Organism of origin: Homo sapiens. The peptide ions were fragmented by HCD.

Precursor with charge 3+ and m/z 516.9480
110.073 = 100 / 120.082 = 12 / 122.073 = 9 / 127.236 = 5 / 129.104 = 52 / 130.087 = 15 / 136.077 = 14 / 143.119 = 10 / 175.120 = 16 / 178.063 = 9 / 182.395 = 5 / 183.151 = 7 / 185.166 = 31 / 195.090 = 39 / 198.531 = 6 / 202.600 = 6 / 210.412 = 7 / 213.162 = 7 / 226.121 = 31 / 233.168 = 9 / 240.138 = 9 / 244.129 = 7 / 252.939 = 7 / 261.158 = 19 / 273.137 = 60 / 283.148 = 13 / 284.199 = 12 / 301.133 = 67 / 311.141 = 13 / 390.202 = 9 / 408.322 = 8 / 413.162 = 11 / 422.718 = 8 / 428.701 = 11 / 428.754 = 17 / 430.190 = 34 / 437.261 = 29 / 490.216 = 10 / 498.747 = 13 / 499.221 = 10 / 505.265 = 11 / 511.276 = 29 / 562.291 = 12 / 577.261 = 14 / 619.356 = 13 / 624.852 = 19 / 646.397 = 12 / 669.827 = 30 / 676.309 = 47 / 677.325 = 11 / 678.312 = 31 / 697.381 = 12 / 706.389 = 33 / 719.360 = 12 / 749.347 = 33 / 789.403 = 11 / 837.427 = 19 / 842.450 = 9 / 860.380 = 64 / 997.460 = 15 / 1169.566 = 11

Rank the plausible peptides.
HYFIDLNKKENK (0.99)

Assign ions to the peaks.
y2+ (261.158), y3+ (390.202), y5+ (646.397), y7++ (437.261), y10++ (624.852), y11++ (706.389), b2+ (301.133), b5+ (676.309), b6+ (789.403), y1-H2O+ (129.104), y1-NH3+ (130.087), y2-NH3+ (244.129), y7-NH3++ (428.754), y11-H2O++ (697.381), b3-H2O+ (430.190), a2+ (273.137), precursor-NH3+++ (511.276), YF-CO internal (283.148), YF internal (311.141), Imm-H (110.073), Imm-F (120.082), Imm-Y (136.077)

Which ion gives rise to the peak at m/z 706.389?
The signal at m/z 706.389 corresponds to y11++, namely the last 11 residues (YFIDLNKKENK), charge 2+.

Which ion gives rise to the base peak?
It is Imm-H at m/z 110.073: the immonium ion of histidine.

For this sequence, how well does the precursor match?
The theoretical value, m/z 516.9438, yields a relative error of +8.1 ppm.